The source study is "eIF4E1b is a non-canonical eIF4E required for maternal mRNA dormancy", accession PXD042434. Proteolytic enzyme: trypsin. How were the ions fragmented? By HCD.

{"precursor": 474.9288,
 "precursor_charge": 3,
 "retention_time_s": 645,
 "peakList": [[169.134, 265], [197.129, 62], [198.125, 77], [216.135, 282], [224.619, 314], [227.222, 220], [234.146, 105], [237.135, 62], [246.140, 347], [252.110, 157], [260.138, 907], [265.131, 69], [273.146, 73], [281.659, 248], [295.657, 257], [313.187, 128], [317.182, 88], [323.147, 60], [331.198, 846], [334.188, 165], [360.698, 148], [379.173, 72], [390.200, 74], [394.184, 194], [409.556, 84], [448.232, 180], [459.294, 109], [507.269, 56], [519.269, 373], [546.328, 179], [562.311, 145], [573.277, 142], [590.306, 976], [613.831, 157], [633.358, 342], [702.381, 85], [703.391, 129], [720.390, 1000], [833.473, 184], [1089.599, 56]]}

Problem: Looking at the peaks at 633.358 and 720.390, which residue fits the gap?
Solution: The gap comes to 87.032. The residue that fits is serine (S), residue mass 87.032.

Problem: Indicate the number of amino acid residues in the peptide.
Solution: Number of residues: 14.

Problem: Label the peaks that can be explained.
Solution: y2 +SK (234.146) | y3 +P (331.198) | y4 +K (459.294) | y5 +S (546.328) | y6 +S (633.358) | y6++ (317.182) | y7 +S (720.390) | y7++ (360.698) | y8 +I (833.473) | y11 +NAA (1089.599) | y12++ +H (613.831) | y12+++ (409.556) | b2 +PV (197.129) | b3 +H (334.188) | b4 +N (448.232) | b4++ (224.619) | b5 +A (519.269) | b5++ (260.138) | b6 +A (590.306) | b6++ (295.657) | b7 +I (703.391) | y2-H2O (216.135) | y3-H2O (313.187) | y7-H2O (702.381) | b6-NH3 (573.277) | a2 (169.134) | a6 (562.311) | internal VH (237.135) | internal HN (252.110) | internal HNA (323.147) | internal SSSK (390.200) | internal HNAA (394.184)

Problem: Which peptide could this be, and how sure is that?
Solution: PVHNAAISSSKPSK
Certainty: high